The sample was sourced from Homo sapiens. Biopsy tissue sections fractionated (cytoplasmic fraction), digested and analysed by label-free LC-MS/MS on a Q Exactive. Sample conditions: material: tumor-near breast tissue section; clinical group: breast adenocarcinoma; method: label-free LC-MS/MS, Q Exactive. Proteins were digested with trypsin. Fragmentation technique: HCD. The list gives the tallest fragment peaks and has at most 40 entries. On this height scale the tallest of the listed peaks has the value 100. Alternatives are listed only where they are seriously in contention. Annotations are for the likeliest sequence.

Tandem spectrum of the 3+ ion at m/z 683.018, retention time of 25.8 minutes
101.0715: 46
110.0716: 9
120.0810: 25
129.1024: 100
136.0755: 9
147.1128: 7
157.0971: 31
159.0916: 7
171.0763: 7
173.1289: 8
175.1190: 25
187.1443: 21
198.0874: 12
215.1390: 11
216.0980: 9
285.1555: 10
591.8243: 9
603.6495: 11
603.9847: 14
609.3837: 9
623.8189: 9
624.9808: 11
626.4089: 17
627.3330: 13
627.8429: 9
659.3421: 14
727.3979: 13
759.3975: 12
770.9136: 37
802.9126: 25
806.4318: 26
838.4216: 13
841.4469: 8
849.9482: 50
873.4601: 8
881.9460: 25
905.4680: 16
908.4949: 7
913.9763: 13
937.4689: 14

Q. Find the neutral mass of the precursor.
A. The neutral mass is 2046.032 Da, from (m/z − 1.00728) × 3.

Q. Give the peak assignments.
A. 101.07 (immonium Q), 129.10 (a2+), 157.10 (b2+), 159.09 (immonium W), 175.12 (y1+), 198.09 (int QS-H2O), 216.10 (int QS), 285.16 (b3+), 591.82 (y10-CH4SO++), 609.38 (y5-NH3+), 623.82 (y10++), 626.41 (y5+), 659.34 (y11++), 727.40 (y13-CH4SO++), 759.40 (y13++), 770.91 (y14-CH4SO++), 802.91 (y14++), 849.95 (y16-CH4SO++), 881.95 (y16++), 937.47 (y17-NH3++)

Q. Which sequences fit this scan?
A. GVQSASSLAAWSM(+15.99)EPVVRR
Certainty: confident, 99%

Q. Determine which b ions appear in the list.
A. b2 and b3.

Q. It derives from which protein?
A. Perilipin-1 (PLIN1, O60240), residues 61 to 79.

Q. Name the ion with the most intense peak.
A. Ion: a2+. m/z: 129.1024. Corresponds to the first 2 residues (GV), charge 1+, minus CO.

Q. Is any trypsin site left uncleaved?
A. After R18; 1 in total.